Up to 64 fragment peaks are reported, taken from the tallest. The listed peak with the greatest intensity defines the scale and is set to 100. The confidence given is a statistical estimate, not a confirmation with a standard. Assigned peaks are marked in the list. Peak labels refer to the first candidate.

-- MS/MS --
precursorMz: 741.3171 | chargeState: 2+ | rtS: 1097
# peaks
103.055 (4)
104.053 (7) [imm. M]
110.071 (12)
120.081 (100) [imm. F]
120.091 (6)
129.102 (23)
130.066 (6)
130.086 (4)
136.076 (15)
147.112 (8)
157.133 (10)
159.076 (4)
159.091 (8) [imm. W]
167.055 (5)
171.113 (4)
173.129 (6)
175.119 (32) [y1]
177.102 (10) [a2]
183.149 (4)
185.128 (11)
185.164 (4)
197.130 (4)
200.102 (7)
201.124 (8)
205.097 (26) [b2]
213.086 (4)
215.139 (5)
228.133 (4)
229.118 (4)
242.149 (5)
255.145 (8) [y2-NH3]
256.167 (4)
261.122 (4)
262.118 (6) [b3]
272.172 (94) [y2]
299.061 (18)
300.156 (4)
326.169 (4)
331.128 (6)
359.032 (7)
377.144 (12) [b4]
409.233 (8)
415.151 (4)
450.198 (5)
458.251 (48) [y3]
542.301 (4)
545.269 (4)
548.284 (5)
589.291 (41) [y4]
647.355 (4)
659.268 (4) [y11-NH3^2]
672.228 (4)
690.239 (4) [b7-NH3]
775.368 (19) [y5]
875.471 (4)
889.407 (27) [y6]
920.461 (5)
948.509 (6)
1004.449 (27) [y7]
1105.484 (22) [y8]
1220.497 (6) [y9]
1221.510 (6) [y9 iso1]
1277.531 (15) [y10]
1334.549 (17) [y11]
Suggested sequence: FGGDTDNWMWPR 99%
Elemental formula: C67H88N18O19S; Calculated monoisotopic mass: 1480.6194 Da; Error: +0.2 ppm; Explained intensity: 67%; Bond coverage: 11 of 11; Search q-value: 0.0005; Neutral mass: 1480.620 Da

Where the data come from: Sample details: organism: unclassified Chromatiaceae bacterium; strain: isolate SS13; material: cells. The protease used was trypsin. These spectra were measured on Q Exactive HF.